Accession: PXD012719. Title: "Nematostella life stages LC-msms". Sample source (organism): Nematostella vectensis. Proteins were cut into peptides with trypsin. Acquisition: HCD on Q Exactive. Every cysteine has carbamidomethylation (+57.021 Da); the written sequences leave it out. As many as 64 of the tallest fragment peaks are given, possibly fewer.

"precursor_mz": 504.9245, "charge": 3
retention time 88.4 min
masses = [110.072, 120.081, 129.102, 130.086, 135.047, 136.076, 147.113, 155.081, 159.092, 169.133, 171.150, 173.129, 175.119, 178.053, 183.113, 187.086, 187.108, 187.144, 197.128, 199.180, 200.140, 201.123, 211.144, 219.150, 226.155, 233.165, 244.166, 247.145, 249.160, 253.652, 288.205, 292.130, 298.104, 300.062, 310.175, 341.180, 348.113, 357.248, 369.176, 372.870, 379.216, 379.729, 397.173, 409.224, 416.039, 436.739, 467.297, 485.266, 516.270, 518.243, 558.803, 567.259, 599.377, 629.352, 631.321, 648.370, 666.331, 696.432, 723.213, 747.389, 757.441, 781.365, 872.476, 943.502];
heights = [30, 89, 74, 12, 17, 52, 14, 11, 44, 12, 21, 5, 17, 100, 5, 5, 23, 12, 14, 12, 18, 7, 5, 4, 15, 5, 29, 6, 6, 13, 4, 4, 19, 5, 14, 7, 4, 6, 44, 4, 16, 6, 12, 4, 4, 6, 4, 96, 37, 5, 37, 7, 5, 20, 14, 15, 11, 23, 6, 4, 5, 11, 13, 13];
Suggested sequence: [-17.0265]-QADVFPDKLHFGR, 99%
Calculated monoisotopic mass: 1511.7521 Da; Mass error: -0.3 ppm; Matched intensity: 38%; Protein: methylcrotonoyl-CoA carboxylase (NEMVEDRAFT_v1g204823, A7S0B5); Position in protein: 133-145; Organism: Nematostella vectensis; Neutral mass: 1511.752 Da
Labelled peaks: {"y8(2+)": 485.266, "Imm-F": 120.081, "a4": 369.176, "y4": 516.270, "y9(2+)": 558.803, "Imm-H": 110.072, "y5": 629.352, "b3": 298.104, "y1": 175.119, "y7": 872.476, "b4": 397.173, "a2": 155.081, "int(PDK)": 341.180, "y7(2+)": 436.739}